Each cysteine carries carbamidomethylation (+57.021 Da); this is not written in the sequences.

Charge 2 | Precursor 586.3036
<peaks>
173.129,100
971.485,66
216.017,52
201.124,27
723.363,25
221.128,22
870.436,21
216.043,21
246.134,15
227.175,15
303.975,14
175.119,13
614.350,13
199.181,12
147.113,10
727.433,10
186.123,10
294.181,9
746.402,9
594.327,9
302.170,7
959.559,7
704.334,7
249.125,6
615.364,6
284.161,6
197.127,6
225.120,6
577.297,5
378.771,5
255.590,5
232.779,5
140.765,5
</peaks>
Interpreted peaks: 147.113 is y1 +K, 294.181 is y2 +F, 594.327 is y5 +NSV, 723.363 is y6 +E, 870.436 is y7 +F, 971.485 is y8 +T, 201.124 is b2 +SI, 302.170 is b3 +T, 284.161 is b3-H2O, 173.129 is a2, 577.297 is prec-H2O^2+, 221.128 is int(TF-CO), 249.125 is int(TF)
Best match: SITFENSVFK
Probability correct: 99%
Molecular formula: C54H82N12O17 | Backbone bonds with an ion: 6 of 9 | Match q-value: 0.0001 | From protein: Synaptic vesicle glycoprotein 2C (SV2C, E1BLJ9) | Taxon: Bos taurus | Measured neutral mass: 1170.593 Da | Order taken from the database: S1-I2, N6-V8

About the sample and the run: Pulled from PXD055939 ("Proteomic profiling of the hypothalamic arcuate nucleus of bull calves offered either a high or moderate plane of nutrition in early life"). Organism: Bos taurus. The study asks how a high versus moderate plane of nutrition from 2 to 12 weeks of age affects the proteome of the hypothalamic arcuate nucleus in dairy bull calves, in the context of earlier reproductive development. Arcuate nucleus tissue was collected at 12 weeks of age from calves in both diet groups and analysed by label-free proteomics, alongside miRNA and mRNA sequencing. The sample: material: hypothalamic arcuate nucleus. Cleavage enzyme: trypsin. Spectra were acquired by HCD fragmentation; the instrument was Q Exactive HF.